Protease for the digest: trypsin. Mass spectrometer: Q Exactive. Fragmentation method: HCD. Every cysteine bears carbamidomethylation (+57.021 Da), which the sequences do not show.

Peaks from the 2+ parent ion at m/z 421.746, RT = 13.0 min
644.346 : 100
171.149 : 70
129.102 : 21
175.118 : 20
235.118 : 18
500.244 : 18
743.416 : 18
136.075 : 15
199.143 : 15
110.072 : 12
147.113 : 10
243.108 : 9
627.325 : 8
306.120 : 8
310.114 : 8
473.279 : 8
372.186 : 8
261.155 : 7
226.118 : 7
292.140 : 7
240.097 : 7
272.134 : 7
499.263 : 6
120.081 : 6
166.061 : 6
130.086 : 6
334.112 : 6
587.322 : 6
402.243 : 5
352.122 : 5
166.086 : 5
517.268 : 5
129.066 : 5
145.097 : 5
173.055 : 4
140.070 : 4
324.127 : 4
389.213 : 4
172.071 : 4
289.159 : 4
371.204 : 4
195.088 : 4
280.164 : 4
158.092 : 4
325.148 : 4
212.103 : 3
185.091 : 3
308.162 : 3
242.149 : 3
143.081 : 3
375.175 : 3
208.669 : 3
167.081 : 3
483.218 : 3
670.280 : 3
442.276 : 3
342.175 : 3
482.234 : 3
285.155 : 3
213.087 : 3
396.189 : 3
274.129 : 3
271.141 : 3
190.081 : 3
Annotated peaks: y1 at 175.118 | y2 at 289.159 | y3 at 402.243 | y4 at 473.279 | y5 at 587.322 | y6 at 644.346 | y7 at 743.416 | b2 at 199.143 | y1-NH3 at 158.092 | y2-NH3 at 272.134 | y6-NH3 at 627.325 | a2 at 171.149 | internal-GN at 172.071 | internal-GNA at 243.108 | internal-VGN at 271.141 | internal-VGNA at 342.175
Top hit: VVGNALNR, 99%
Modified residues: none
Formula: C35H63N13O11
Calculated mass: 841.4770 Da
Intensity explained: 50%
Bond coverage: 7 of 7
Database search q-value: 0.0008
Precursor neutral mass: 841.477 Da
Order not shown by the fragments: none